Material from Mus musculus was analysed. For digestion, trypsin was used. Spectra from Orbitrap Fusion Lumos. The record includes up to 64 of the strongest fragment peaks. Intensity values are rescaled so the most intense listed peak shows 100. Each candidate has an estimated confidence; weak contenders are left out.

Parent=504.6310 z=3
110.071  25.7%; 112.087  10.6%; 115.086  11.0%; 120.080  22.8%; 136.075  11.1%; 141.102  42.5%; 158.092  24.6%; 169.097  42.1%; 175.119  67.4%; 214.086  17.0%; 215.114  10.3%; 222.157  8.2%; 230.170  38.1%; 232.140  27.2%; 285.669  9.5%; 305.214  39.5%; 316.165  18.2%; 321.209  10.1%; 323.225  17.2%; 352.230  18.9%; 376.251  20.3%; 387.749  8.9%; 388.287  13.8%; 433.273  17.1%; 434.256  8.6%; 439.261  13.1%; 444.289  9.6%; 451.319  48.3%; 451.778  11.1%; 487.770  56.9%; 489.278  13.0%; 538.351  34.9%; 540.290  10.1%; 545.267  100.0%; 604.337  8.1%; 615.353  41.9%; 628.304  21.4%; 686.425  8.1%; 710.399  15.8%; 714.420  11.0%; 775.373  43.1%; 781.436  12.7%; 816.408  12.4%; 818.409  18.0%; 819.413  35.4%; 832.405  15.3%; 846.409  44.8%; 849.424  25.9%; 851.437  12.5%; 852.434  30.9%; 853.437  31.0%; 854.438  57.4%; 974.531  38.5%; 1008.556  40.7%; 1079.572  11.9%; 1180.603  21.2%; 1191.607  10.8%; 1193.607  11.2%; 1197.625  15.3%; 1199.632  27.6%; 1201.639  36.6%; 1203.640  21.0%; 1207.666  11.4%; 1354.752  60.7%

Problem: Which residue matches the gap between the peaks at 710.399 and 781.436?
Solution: Delta = 71.037; match: alanine (A) (residue mass 71.037).

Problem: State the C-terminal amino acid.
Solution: K = lysine.

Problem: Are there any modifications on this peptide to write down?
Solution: Yes. To be listed: a TMTpro tag on the N-terminus and a TMTpro tag on K9.

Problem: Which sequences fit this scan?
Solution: [TMTpro]-RGNVAGDSK[TMTpro] (confidence 0.99)

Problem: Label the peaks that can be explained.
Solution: y1 +K[TMTpro] (451.319), y2 +S (538.351), y4 +GD (710.399), y5 +A (781.436), b7 (974.531), b7(2+) (487.770), b3-17 (615.353), b4-17 (714.420), R-17 immonium (112.087), tag ion (305.214)

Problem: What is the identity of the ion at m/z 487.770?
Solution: At m/z 487.770: b7(2+), corresponding to the first 7 residues (RGNVAGD), charge 2+.